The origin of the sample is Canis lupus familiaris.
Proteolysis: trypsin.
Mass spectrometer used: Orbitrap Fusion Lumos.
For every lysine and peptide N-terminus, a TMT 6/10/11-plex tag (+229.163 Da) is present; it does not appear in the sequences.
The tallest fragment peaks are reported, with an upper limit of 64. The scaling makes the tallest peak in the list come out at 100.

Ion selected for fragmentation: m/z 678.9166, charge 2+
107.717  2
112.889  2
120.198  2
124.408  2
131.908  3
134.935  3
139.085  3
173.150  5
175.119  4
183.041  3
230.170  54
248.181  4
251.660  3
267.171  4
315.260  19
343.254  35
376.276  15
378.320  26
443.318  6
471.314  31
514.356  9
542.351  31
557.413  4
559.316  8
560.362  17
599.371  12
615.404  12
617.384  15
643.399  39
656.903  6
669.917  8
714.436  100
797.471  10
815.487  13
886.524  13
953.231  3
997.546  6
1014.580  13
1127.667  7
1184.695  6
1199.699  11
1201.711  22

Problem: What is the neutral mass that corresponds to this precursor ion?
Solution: Taking the proton mass 1.00728 off the m/z and then multiplying by 2 gives 1355.819 Da.

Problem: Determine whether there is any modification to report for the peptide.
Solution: None.

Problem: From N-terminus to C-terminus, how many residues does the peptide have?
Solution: 9 residues long.

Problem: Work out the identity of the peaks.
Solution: 230.170 -> intact tag, 315.260 -> a1, 343.254 -> b1, 376.276 -> y1, 443.318 -> a2, 471.314 -> b2, 514.356 -> a3, 542.351 -> b3, 560.362 -> y3, 599.371 -> y4-18, 615.404 -> a4, 617.384 -> y4, 643.399 -> b4, 669.917 -> prec-18^2, 714.436 -> y5, 797.471 -> b6, 815.487 -> y6, 886.524 -> y7, 997.546 -> y8-17, 1014.580 -> y8

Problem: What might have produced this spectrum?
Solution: LQATPGPSK (very high)

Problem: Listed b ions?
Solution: b1, b2, b3, b4 and b6.

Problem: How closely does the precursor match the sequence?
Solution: Expected m/z 678.9162; deviation +0.6 ppm.

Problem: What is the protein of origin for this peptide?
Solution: DEAH-box helicase 37 (DHX37, A0A8C0TL89), residues 14 to 22.

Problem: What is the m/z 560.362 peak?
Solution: m/z 560.362 is assigned as y3, that is, the last 3 residues (PSK), charge 1+.